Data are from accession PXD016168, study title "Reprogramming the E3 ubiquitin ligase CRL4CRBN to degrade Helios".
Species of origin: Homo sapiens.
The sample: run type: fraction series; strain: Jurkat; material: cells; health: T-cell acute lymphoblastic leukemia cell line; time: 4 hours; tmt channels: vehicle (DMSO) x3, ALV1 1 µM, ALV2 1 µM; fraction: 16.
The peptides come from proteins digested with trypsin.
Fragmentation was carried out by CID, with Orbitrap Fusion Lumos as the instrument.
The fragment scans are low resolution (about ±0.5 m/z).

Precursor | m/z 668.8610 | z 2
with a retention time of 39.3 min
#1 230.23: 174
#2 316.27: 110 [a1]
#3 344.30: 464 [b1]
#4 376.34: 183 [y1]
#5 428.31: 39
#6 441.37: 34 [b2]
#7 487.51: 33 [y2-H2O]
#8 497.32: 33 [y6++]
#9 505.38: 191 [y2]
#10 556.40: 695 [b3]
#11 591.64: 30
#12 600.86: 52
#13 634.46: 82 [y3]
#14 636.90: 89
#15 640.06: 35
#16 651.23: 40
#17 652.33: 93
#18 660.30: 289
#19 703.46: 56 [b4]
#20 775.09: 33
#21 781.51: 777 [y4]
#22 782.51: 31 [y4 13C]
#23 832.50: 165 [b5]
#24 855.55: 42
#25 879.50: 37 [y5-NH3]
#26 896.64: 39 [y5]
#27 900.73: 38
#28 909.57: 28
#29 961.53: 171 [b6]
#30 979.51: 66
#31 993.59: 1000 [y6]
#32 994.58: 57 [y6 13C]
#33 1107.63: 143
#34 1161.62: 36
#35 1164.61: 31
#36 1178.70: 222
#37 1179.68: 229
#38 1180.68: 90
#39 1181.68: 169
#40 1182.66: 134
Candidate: (tmt)-NPDFEEK(tmt), probability 0.99
Mass error: -0.1 ppm
Intensity explained: 66%
Bonds covered: 6 of 6
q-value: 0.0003
From protein: Phospholipase DDHD1 (DDHD1, Q8NEL9)
Organism: Homo sapiens